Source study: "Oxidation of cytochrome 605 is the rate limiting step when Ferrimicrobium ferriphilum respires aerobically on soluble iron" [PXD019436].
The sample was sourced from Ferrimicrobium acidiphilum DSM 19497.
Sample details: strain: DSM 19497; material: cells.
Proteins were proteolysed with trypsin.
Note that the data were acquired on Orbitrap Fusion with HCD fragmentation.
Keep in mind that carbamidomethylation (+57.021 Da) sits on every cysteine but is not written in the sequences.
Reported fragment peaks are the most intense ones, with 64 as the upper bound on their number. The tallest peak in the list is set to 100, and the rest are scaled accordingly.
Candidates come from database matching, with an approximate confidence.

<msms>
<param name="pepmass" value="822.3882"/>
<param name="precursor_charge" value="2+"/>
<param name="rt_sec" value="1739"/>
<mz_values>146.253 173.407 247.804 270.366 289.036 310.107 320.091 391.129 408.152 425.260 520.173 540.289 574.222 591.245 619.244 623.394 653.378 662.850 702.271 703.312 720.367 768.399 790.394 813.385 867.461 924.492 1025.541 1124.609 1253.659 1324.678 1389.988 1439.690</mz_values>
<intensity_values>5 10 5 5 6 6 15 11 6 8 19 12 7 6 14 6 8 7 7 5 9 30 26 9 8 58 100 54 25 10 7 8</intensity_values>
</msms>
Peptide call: GM[Oxidation]DAEVTGVDIDLHR
Chance of being right: 0.99
Chemical formula: C67H110N20O26S
Precursor error: -0.1 ppm
Share of listed intensity explained: 87%
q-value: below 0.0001
Protein match: Alanine dehydrogenase 1 (ald, A0A0D8FYF4)
Location: 186-200
Organism: Ferrimicrobium acidiphilum
Interpreted peaks:
ion	m/z
b3	320.091
b4	391.129
y3	425.260
b5	520.173
y4	540.289
a6	591.245
b6	619.244
y5	653.378
y12^2	662.850
b7-18	702.271
y13^2	720.367
y6	768.399
precursor-64^2	790.394
precursor-18^2	813.385
y7	867.461
y8	924.492
y9	1025.541
y10	1124.609
y11	1253.659
y12	1324.678
y13	1439.690